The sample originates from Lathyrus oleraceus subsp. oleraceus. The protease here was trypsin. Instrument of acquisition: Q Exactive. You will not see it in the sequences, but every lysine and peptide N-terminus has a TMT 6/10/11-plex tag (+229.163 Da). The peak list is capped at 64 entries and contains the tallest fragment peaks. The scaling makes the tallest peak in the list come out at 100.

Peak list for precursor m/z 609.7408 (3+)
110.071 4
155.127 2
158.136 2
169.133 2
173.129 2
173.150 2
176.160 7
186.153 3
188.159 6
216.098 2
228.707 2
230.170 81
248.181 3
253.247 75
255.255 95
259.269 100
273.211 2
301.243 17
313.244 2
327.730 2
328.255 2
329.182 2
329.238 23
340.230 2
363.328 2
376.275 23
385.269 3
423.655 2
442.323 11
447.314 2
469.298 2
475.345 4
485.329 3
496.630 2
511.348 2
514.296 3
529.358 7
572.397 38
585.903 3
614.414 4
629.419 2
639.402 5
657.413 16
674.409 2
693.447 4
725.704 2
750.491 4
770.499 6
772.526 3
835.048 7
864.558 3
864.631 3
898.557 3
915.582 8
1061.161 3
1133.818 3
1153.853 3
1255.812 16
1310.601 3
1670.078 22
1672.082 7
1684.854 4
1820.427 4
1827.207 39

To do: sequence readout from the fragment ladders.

From precursor m/z 609.7408 and charge 3+, the neutral mass comes to 1826.201 Da.

Take water plus a proton (19.018) as the start and read the y series from the C-terminus:
y1 376.275: +357.257 = K(+229.16)
y2 475.345: +99.070 = V
y3 572.397: +97.052 = P
Step from the last y ion to MH+: 1254.81 = a stretch of undetermined residues

b series | from N-terminus | start H+ (1.007):
b1 329.238: +328.231 = V with the terminal +229.16
b2 442.323: +113.085 = L/I
b3 529.358: +87.035 = S
b4 657.413: +128.055 = Q
b5 770.499: +113.086 = L/I
b6 898.557: +128.058 = Q
b7 1255.812: +357.255 = K(+229.16)
Last b -> MH+ - H2O (whole peptide): 553.39 = a stretch of undetermined residues

Peptide: VISQIQKPVK | calculated mass: 1826.196 Da. The steps do not tell L from I, so the letters chosen there are not shown by the ladders.

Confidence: secure
Fragment ions:
  230.170 tag ion
  1827.207 precursor
  572.397 y3
  376.275 y1
  329.238 b1
  301.243 a1
  657.413 b4
  1255.812 b7
  442.323 b2
  529.358 b3
  770.499 b5
  639.402 b4-H2O
  475.345 y2
  693.447 y8(2+)
  585.903 y6(2+)
  898.557 b6
  629.419 a4
  329.182 int ISQ
  511.348 b3-H2O